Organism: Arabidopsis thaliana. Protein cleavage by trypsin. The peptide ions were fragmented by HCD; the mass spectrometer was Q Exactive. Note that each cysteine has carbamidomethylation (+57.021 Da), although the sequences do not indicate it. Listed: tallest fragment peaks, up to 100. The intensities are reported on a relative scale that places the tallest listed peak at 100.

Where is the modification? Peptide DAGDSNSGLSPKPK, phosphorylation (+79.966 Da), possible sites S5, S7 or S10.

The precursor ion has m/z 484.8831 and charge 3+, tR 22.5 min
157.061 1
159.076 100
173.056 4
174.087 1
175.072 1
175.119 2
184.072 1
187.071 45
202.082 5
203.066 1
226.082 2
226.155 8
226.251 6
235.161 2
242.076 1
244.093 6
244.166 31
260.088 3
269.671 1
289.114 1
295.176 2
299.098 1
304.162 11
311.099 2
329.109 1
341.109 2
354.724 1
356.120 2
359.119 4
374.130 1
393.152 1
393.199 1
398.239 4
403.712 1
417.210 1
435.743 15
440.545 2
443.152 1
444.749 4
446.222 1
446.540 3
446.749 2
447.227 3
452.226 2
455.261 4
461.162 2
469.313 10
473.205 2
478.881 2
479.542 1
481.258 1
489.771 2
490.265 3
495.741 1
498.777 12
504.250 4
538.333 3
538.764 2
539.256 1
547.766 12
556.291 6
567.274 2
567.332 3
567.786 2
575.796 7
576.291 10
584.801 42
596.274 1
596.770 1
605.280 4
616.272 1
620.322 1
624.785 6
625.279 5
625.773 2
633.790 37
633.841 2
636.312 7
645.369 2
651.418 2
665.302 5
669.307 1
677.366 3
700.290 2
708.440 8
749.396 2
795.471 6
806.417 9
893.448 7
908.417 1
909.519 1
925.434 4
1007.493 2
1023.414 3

The modification is on S10: DAGDSNSGLS(+79.97)PKPK. Judged by y5 at 636.312, y6 at 749.396 and y7 at 806.417, the fit is to S10 and not to S7. y5 at 636.312, y7 at 806.417 and y8 at 893.448 can be matched with the modification on S10, but not with it on S5.

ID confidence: almost certain
Fragment ions: 159.076 [a2] | 187.071 [b2] | 584.801 [y12-H3PO4++] | 633.790 [y12++] | 244.166 [y2] | 547.766 [y10++] | 498.777 [y10-H3PO4++] | 469.313 [y4] | 806.417 [y7] | 226.155 [y2-H2O] | 708.440 [y7-H3PO4] | 893.448 [y8] | 636.312 [y5] | 624.785 [y12-H2O++] | 795.471 [y8-H3PO4] | 244.093 [b3] | 556.291 [y11-H3PO4++] | 625.279 [y12-NH3++] | 202.082 [internal SN] | 605.280 [y11++] | 398.239 [y8-H3PO4++] | 455.261 [y9-H3PO4++] | 173.056 [internal GD] | 504.250 [y9++] | 359.119 [b4] | 538.333 [y5-H3PO4] | 447.227 [y8++] | 446.540 [y13+++] | 260.088 [internal GDS] | 651.418 [y6-H3PO4] | 478.881 [prec-H2O+++] | 226.082 [b3-H2O] | 1007.493 [y9] | 749.396 [y6] | 452.226 [prec-H3PO4+++] | 235.161 [y4++] | 341.109 [b4-H2O] | 538.764 [y10-H2O++] | 909.519 [y9-H3PO4] | 242.076 [internal GDS-H2O] | 596.770 [y11-NH3++] | 620.322 [y13-H3PO4++] | 596.274 [y11-H2O++] | 495.741 [y9-NH3++] | 184.072 [internal SN-H2O] | 374.130 [internal GDSN] | 174.087 [internal SN-CO] | 393.152 [internal S(+79.97)PK] | 403.712 [y7++] | 669.307 [y13++] | 269.671 [y5-H3PO4++] | 203.066 [internal DS] | 289.114 [internal SNS] | 539.256 [y10-NH3++] | 175.072 [internal DS-CO] | 354.724 [y7-H3PO4++]